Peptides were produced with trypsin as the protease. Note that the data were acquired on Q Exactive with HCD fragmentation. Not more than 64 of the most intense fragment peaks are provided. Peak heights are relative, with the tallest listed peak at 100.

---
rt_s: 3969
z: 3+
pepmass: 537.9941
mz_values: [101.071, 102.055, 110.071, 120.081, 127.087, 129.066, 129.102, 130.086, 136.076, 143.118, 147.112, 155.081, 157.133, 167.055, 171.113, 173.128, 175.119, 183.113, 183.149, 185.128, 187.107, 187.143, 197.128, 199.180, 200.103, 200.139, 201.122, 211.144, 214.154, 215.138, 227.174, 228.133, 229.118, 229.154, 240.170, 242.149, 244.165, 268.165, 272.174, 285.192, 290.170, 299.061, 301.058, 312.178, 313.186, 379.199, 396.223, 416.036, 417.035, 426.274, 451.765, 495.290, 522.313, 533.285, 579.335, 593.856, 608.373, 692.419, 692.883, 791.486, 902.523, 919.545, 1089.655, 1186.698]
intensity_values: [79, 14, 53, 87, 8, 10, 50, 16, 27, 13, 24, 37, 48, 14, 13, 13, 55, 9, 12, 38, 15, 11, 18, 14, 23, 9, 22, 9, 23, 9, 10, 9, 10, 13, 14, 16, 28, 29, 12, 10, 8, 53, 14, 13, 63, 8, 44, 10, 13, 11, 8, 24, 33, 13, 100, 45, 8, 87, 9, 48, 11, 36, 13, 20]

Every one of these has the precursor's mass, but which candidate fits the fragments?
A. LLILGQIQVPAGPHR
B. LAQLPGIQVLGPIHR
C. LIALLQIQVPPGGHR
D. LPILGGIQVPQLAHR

The peptide is LAQLPGIQVLGPIHR (B). Matched b and y ion counts: 3 for A, 14 for B, 3 for C and 3 for D.

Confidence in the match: 99%
Interpreted peaks:
imm Q	101.071
imm H	110.071
internal PG-CO	127.087
internal GI-CO	143.118
internal PG	155.081
a(2)	157.133
internal GI	171.113
y(1)	175.119
internal LP-CO	183.149
b(2)	185.128
internal AQ	200.103
internal QV-CO	200.139
internal LP	211.144
internal QL-CO	214.154
internal QV	228.133
internal QL	242.149
internal LPG	268.165
a(3)	285.192
y(5)^2	290.170
y(2)	312.178
b(3)	313.186
internal QLPG	396.223
b(4)	426.274
y(8)-NH3^2	451.765
internal PGIQV	495.290
y(4)	522.313
y(5)	579.335
y(11)^2	593.856
internal PGIQVL	608.373
y(6)	692.419
y(7)	791.486
y(8)-NH3	902.523
y(8)	919.545
y(10)	1089.655
y(11)	1186.698